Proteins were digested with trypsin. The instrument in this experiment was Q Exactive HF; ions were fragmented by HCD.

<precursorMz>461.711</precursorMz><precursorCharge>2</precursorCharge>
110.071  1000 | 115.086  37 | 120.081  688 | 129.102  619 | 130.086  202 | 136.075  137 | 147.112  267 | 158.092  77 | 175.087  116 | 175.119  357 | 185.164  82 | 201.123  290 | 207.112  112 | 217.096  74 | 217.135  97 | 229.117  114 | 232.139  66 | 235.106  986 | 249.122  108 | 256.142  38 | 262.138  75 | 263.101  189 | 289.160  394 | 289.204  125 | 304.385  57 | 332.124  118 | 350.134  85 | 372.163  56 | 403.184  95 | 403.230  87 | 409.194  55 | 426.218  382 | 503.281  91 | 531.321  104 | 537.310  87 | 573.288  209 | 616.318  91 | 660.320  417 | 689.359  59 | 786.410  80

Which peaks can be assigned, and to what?
175.119 (y1+ +R), 232.139 (y2+ +G), 289.160 (y3+ +G), 426.218 (y4+ +H), 573.288 (y5+ +F), 660.320 (y6+ +S), 263.101 (b2+ +DF), 350.134 (b3+ +S), 158.092 (y1-NH3+), 409.194 (y4-NH3+), 332.124 (b3-H2O+), 235.106 (a2+), 372.163 (internal SFH), 110.071 (immonium H), 120.081 (immonium F)

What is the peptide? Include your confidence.
DFSFHGGR, probability 99%

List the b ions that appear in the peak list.
b2 and b3.